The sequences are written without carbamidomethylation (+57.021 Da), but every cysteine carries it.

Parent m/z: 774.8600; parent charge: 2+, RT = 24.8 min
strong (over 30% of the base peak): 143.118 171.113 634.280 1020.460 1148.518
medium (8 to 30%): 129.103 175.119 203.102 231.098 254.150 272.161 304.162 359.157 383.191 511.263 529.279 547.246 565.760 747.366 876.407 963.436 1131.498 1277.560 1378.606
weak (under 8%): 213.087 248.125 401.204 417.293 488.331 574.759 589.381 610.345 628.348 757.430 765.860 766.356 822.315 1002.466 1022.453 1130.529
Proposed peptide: AVTEQGSELSNEER
Probability correct: 99%
Lower-ranked matches: -
PTMs: none | Elemental formula: C61H101N19O28 | Monoisotopic mass: 1547.7063 Da
Identified fragments:
143.12 → a2
171.11 → b2
175.12 → y1
203.10 → int. TE-CO
213.09 → int. TE-H2O
231.10 → int. TE
254.15 → b3-H2O
272.16 → b3
304.16 → y2
359.16 → int. TEQ
383.19 → b4-H2O
401.20 → b4
547.25 → y4
565.76 → y10-H2O++
574.76 → y10++
634.28 → y5
747.37 → y6
765.86 → parent-H2O++
766.36 → parent-H2O++ iso1
876.41 → y7
963.44 → y8
1002.47 → b10
1020.46 → y9
1131.50 → y10-NH3
1148.52 → y10
1277.56 → y11
1378.61 → y12

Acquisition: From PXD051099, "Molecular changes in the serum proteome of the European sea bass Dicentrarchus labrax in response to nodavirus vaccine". Taxonomy: Dicentrarchus labrax. Sample details: material: blood serum. Protease for the digest: trypsin. The instrument was Orbitrap Exploris 480.